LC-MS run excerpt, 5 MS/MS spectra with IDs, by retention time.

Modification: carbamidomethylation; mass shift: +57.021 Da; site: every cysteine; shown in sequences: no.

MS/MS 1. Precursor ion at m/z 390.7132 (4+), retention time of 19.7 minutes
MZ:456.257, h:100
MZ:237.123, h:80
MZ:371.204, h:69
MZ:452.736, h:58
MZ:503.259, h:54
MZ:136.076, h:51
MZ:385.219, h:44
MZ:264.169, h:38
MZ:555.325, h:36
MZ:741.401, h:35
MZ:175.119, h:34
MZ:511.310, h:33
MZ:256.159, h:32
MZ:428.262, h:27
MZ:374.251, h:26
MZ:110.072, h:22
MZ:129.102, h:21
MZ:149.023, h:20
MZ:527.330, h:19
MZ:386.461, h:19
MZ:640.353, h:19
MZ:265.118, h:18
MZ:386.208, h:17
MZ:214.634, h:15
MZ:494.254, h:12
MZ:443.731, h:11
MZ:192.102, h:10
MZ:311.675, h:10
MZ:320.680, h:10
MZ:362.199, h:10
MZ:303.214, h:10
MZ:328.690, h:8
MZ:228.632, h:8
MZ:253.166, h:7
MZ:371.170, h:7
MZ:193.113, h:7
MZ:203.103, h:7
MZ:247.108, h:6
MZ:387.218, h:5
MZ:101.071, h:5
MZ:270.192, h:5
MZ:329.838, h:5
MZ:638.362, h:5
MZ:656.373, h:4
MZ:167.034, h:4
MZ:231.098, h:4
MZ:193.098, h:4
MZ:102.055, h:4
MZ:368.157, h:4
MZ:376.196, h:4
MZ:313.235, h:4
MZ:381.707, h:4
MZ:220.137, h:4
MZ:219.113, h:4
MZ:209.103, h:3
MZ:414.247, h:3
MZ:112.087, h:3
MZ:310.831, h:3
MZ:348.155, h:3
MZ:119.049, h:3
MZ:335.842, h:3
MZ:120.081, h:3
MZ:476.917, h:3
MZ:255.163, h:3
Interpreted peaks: 175.119: y1 +R, 303.214: y2 +K, 374.251: y3 +A, 511.310: y4 +H, 256.159: y4²⁺, 640.353: y5 +E, 320.680: y5²⁺, 741.401: y6 +T, 371.204: y6²⁺, 452.736: y7²⁺ +Y, 503.259: y8²⁺ +T, 335.842: y8³⁺, 270.192: b2 +IR, 385.219: b3 +D, 193.113: b3²⁺, 456.257: b4 +A, 228.632: b4²⁺, 555.325: b5 +V, 656.373: b6 +T, 328.690: b6²⁺, 311.675: y5-H2O²⁺, 362.199: y6-H2O²⁺, 443.731: y7-H2O²⁺, 494.254: y8-H2O²⁺, 253.166: b2-NH3, 638.362: b6-H2O, 428.262: a4, 527.330: a5, 386.208: precursor-H2O⁴⁺, 386.461: precursor-NH3⁴⁺, 203.103: int TE-CO, 209.103: int HA, 231.098: int TE, 237.123: int TY-CO, 247.108: int TY-H2O, 265.118: int TY, 368.157: int TEH, 102.055: immonium E, 110.072: immonium H, 112.087: immonium R-NH3, 136.076: immonium Y
Best hit: IRDAVTYTEHAKR 99%
Formula: C67H110N22O21
Theoretical neutral mass: 1558.8216 Da
From protein: Histone H4 (H4C1, P62805)
Order not shown by the fragments: I1-R2

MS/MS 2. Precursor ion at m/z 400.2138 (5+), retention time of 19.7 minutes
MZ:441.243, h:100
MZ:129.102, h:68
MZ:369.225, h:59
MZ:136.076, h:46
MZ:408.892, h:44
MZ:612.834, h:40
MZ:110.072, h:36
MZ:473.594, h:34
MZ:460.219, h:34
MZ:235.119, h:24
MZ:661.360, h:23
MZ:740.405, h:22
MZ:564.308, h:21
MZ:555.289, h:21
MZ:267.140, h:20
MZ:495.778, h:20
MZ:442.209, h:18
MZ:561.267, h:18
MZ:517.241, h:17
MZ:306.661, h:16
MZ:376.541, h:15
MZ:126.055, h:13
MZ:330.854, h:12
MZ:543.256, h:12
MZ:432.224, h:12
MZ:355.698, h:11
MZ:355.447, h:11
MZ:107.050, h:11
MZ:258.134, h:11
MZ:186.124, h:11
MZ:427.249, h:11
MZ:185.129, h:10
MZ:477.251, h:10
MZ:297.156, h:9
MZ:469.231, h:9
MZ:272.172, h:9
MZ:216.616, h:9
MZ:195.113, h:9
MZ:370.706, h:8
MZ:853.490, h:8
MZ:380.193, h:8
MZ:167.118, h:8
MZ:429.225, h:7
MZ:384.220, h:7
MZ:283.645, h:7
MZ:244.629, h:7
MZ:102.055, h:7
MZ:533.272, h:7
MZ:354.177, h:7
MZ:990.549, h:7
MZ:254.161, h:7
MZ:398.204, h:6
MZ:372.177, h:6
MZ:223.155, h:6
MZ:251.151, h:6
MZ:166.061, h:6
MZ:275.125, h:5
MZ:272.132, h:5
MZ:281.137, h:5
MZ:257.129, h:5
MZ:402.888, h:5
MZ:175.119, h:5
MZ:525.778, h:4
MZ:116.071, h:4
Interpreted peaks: 116.071: y1 +P, 272.172: y2 +R, 369.225: y3 +P, 555.289: y5 +GE, 740.405: y7 +GK, 370.706: y7²⁺, 853.490: y8 +I, 427.249: y8²⁺, 990.549: y9 +H, 495.778: y9²⁺, 330.854: y9³⁺, 564.308: y10²⁺ +H, 376.541: y10³⁺, 612.834: y11²⁺ +P, 408.892: y11³⁺, 661.360: y12²⁺ +P, 441.243: y12³⁺, 473.594: y13³⁺ +P, 254.161: y2-H2O, 297.156: b3-H2O, 460.219: b4-H2O, 561.267: b5-H2O, 281.137: b5-H2O²⁺, 102.055: a1, 167.118: int PP-CO, 186.124: int GK, 195.113: int PP, 223.155: int HI-CO, 235.119: int PH, 251.151: int HI, 275.125: int HH, 372.177: int PHH, 429.225: int PPPH, 469.231: int PPHH, 110.072: immonium H, 136.076: immonium Y
Best hit: EGKYTPPPHHIGKGEPRP 99%
Formula: C90H137N27O25
Theoretical neutral mass: 1996.0279 Da
From protein: NADH dehydrogenase [ubiquinone] iron-sulfur protein 5 (NDUFS5, O43920)
Order not shown by the fragments: E1-T5, G12-K13, G14-E15

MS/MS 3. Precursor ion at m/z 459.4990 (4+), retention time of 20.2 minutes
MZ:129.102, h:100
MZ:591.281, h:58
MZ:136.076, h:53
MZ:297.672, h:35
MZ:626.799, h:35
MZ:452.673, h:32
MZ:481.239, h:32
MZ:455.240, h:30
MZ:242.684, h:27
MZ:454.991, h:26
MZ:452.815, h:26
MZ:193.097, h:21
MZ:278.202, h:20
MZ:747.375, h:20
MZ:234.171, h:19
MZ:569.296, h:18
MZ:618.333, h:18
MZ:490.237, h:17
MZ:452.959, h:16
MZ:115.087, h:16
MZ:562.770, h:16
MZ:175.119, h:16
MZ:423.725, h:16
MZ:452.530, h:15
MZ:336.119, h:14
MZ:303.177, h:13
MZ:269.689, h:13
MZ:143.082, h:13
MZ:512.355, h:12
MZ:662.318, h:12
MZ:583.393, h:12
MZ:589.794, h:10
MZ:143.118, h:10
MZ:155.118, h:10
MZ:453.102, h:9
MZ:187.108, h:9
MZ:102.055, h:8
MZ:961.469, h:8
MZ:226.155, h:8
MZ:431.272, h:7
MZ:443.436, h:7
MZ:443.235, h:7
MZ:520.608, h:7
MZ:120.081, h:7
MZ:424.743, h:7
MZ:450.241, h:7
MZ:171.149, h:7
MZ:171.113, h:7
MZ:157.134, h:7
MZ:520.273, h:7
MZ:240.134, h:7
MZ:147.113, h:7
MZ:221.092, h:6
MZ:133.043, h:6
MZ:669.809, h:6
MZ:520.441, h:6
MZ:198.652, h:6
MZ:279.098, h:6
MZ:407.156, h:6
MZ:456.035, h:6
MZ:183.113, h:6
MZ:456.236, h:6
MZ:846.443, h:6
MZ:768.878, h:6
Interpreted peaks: 175.119: y1 +R, 490.237: y4 +NNS, 618.333: y5 +K, 747.375: y6 +E, 846.443: y7 +V, 423.725: y7²⁺, 961.469: y8 +D, 481.239: y8²⁺, 562.770: y9²⁺ +Y, 591.281: y10²⁺ +G, 626.799: y11²⁺ +A, 662.318: y12²⁺ +A, 129.102: b2²⁺ +KK, 512.355: b5 +ALA, 583.393: b6 +A, 455.240: precursor-NH3⁴⁺, 115.087: int AA-CO, 143.082: int AA, 193.097: int GY-CO, 221.092: int GY, 279.098: int YD, 336.119: int GYD, 407.156: int AGYD, 102.055: immonium E, 136.076: immonium Y
Best hit: KKALAAAGYDVEKNNSR 99%
Formula: C78H131N25O26
Theoretical neutral mass: 1833.9697 Da
Order not shown by the fragments: A3-A5, N14-S16

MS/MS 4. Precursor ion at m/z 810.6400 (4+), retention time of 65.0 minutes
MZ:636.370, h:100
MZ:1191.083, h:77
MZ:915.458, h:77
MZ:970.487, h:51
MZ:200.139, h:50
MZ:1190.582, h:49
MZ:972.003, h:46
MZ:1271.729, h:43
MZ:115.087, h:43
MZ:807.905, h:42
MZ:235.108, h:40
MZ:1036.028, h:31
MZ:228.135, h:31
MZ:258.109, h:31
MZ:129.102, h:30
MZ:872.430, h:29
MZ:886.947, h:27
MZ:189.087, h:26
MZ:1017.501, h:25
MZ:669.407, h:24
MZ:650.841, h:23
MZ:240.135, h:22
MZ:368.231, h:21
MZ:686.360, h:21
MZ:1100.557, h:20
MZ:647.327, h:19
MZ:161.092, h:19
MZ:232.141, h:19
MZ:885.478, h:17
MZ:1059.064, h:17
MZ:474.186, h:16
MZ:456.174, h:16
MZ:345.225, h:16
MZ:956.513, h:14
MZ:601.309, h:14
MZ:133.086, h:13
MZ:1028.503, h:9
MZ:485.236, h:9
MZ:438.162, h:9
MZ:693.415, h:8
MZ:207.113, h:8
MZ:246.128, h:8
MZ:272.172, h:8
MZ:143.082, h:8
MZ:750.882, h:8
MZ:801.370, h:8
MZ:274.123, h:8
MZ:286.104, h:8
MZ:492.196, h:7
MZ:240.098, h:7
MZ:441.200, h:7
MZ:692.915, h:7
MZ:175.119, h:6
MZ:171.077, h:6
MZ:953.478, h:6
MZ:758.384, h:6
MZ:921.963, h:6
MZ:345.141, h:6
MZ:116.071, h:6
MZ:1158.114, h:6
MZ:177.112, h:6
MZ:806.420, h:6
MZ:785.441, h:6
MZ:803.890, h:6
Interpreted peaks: 175.119: y1 +R, 272.172: y2 +P, 601.309: y10²⁺, 650.841: y11²⁺ +V, 686.360: y12²⁺ +A, 750.882: y13²⁺ +E, 807.905: y14²⁺ +N, 872.430: y15²⁺ +E, 921.963: y16²⁺ +V, 970.487: y17²⁺ +P, 647.327: y17³⁺, 1190.582: y21²⁺, 1017.501: y28³⁺, 189.087: b2 +ST, 492.196: b5 +SSE, 171.077: b2-H2O, 258.109: b3-H2O, 345.141: b4-H2O, 474.186: b5-H2O, 803.890: b16-H2O²⁺, 161.092: a2, 240.135: int PAA, 368.231: int PAAK, 441.200: int PEVD, 1191.083: y21²⁺ 13C
Best hit: STSSEPAAKPEVDPVENEAVAPEFTNRNPR at M+1 90%
Formula: C137H216N40O51
Theoretical neutral mass: 3237.5538 Da
From protein: Large ribosomal subunit protein uL18m (MRPL18, Q9H0U6)
Order not shown by the fragments: S1-T2, S3-E5, P6-K9, P10-D13, A21-N28

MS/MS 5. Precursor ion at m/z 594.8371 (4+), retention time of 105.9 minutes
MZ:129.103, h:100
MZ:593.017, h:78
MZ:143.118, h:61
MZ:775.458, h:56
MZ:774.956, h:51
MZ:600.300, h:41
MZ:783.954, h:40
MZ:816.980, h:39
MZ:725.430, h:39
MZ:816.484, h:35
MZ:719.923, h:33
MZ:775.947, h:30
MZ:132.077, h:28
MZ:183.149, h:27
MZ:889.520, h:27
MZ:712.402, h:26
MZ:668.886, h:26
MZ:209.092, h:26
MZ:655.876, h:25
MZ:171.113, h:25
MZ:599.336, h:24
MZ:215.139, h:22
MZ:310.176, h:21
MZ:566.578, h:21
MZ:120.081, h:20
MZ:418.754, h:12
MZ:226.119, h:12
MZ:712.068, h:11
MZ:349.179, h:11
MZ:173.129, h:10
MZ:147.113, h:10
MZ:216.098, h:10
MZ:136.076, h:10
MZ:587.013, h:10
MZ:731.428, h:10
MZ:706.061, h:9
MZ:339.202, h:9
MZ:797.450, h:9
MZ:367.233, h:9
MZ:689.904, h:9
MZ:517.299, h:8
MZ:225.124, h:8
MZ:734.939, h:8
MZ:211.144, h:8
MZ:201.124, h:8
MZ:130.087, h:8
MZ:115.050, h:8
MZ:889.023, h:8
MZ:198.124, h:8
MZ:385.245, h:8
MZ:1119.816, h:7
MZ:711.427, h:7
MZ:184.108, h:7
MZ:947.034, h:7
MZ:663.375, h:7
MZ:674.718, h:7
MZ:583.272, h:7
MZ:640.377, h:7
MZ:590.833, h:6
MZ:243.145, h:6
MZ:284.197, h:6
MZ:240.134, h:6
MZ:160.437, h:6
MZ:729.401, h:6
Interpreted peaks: 147.113: y1 +K, 310.176: y2 +Y, 418.754: y6²⁺, 599.336: y9²⁺ +FVD, 655.876: y10²⁺ +L, 719.923: y11²⁺ +K, 783.954: y12²⁺ +Q, 889.023: y14²⁺ +PI, 593.017: y14³⁺, 712.068: y17³⁺ +ELD, 243.145: b2 +NK, 600.300: b5 +ELD, 349.179: b6²⁺ +P, 129.103: y1-H2O, 130.087: y1-NH3, 774.956: y12-H2O²⁺, 226.119: b2-NH3, 583.272: b5-NH3, 339.202: int PIQ, 120.081: immonium F, 136.076: immonium Y, 712.402: y17³⁺ 13C, 775.458: y12-H2O²⁺ 13C
Best hit: NKELDPIQKLFVDKIREYK 99%
Formula: C109H178N28O31
Theoretical neutral mass: 2375.3213 Da
From protein: ATP synthase peripheral stalk subunit F6, mitochondrial (ATP5PF, P18859)
Order not shown by the fragments: N1-K2, E3-D5, F11-D13, K14-E17

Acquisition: The sample comes from Homo sapiens. K562 nuclei, UV-crosslinked (0.4 J/cm2) or not; serial poly(A) capture, RNase digestion; trypsin; direct injection or SAX pH fractions (or SCX for nuclear/cytoplasmic proteomes); nanoLC C18 180 min, Q Exactive Plus, DDA top12. Recorded for this sample: strain: K562; material: nuclear fraction; extract: total protein; method: nanoLC-MS/MS Q Exactive Plus, data-dependent; fraction: unfractionated. These are HCD spectra.